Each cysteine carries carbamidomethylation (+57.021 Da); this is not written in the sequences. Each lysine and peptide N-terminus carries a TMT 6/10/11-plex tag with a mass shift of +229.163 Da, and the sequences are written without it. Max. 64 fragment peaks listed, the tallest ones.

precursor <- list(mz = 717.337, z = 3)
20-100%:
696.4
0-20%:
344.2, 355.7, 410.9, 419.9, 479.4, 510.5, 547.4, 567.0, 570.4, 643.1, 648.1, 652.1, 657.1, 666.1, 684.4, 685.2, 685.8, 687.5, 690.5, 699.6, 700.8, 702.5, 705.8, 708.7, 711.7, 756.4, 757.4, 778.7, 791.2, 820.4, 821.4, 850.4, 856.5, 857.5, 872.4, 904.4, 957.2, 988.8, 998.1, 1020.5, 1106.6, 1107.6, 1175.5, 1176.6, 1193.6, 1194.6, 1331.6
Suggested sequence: NPEGTQYSSHPQM[Oxidation]AAMR 0.55; else NPEGTQYSSHPQMAAM[Oxidation]R 0.45
Positional isomers that this scan does not fully resolve.
Protein's organism: Homo sapiens | Measured neutral mass: 2148.989 Da
What each peak is (top candidate):
m/z 344.2: b1
m/z 666.1: b10²⁺
m/z 820.4: y7
m/z 821.4: y7+i
m/z 856.5: b6
m/z 988.8: b16²⁺
m/z 1106.6: b8
m/z 1193.6: b9

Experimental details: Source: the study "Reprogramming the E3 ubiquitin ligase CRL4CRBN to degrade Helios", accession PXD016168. The sample was sourced from Homo sapiens. Recorded for this sample: run type: fraction series; strain: Jurkat; material: cells; health: T-cell acute lymphoblastic leukemia cell line; time: 4 hours; tmt channels: vehicle (DMSO) x3, ALV1 1 µM, ALV2 1 µM; fraction: 9. The proteins underwent trypsin digestion. Instrument: Orbitrap Fusion Lumos; fragmentation: CID. Fragments were measured at unit resolution, so match them within 0.5 m/z.